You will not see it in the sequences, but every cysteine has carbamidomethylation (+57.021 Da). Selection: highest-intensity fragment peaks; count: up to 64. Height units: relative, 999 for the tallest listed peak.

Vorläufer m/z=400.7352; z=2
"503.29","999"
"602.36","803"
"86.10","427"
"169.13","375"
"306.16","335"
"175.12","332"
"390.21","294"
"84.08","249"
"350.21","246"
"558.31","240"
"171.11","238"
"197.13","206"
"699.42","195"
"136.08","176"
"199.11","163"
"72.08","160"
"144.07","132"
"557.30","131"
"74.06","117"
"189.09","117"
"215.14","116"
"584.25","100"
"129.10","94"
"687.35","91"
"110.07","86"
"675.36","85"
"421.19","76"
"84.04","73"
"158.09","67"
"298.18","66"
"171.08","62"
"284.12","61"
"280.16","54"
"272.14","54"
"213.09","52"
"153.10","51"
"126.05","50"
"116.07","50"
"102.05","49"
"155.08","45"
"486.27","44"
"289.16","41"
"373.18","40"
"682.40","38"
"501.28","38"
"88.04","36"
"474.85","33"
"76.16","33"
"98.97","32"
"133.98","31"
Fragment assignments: 72.08 = immonium V, 74.06 = a1, 86.10 = immonium L/I, 158.09 = y1-NH3, 169.13 = int PV-CO, 171.11 = a2, 175.12 = y1, 197.13 = int PV, 199.11 = b2, 215.14 = int LT, 272.14 = y2-NH3, 280.16 = b3-H2O, 289.16 = y2, 298.18 = b3, 350.21 = y6^2, 373.18 = y3-NH3, 390.21 = y3, 486.27 = y4-NH3, 503.29 = y4, 602.36 = y5, 699.42 = y6
Putative peptide: TPVLTNR
Confidence: confident, 99%
Modifications: none; Formula: C34H61N11O11; Calculated mass: 799.4552 Da; Share of listed intensity explained: 66%; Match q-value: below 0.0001; Protein match: mannosyl-oligosaccharide glucosidase (TGME49_242020, S8GPY2); Location: 1157-1163

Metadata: The sample comes from Toxoplasma gondii ME49. Sample conditions: strain: ME49; extract: in-gel tryptic digest. Peptides were produced with trypsin as the protease. Data acquired on Orbitrap Eclipse.